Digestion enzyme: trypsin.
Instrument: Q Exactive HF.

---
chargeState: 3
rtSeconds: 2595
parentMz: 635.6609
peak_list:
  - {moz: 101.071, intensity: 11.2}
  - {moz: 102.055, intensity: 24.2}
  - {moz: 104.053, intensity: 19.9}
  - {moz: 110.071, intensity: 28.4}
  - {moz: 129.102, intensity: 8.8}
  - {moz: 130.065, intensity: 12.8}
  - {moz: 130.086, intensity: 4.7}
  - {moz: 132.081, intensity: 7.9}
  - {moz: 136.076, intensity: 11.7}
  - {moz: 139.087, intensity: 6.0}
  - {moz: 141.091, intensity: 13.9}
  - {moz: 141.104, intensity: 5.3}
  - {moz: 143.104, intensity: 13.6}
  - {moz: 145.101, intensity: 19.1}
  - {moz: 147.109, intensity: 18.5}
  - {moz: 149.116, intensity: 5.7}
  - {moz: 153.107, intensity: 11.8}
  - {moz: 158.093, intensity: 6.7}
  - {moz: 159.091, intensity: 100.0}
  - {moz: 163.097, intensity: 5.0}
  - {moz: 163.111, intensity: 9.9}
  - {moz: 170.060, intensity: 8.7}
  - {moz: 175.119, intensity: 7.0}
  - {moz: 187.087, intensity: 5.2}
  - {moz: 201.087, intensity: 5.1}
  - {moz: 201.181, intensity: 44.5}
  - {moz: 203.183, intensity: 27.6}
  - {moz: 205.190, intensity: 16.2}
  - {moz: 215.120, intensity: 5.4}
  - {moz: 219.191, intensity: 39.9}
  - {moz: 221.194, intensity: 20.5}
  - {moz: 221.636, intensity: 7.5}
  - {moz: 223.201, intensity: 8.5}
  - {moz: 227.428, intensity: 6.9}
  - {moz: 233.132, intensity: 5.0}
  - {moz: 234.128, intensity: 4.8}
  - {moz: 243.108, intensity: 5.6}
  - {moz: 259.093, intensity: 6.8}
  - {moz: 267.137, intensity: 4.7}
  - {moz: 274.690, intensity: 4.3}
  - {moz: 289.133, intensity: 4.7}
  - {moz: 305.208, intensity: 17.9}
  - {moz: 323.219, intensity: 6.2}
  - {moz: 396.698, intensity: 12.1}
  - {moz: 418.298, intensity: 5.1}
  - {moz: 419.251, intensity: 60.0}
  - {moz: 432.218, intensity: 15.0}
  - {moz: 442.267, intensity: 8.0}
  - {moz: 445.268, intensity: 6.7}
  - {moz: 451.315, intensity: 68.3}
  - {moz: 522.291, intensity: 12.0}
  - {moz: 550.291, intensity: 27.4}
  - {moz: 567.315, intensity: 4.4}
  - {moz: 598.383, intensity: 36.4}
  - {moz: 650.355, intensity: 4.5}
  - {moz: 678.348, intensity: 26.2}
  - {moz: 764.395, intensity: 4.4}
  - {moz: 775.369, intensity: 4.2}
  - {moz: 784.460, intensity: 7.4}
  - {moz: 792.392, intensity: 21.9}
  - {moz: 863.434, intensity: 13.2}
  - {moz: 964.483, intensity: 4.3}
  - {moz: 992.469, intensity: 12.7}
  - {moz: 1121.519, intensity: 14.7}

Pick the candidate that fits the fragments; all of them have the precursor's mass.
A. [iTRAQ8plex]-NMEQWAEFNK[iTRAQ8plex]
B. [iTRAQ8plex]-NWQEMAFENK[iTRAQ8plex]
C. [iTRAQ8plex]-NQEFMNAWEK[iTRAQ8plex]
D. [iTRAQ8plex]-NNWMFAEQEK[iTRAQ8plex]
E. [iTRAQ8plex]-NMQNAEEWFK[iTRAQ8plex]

[iTRAQ8plex]-NMQNAEEWFK[iTRAQ8plex], option E. Totals of matched b and y ions: 4 for A, 2 for B, 2 for C, 2 for D and 10 for E.

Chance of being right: 99%
Annotated peaks: 101.071 imm. Q, 102.055 imm. E, 104.053 imm. M, 159.091 imm. W, 201.087 AE internal, 243.108 QN internal, 259.093 EE internal, 305.208 tag ion, 419.251 b_1, 451.315 y_1, 522.291 a_2, 550.291 b_2, 598.383 y_2, 650.355 a_3, 678.348 b_3, 764.395 a_4, 775.369 b_4-17, 784.460 y_3, 792.392 b_4, 863.434 b_5, 992.469 b_6, 1121.519 b_7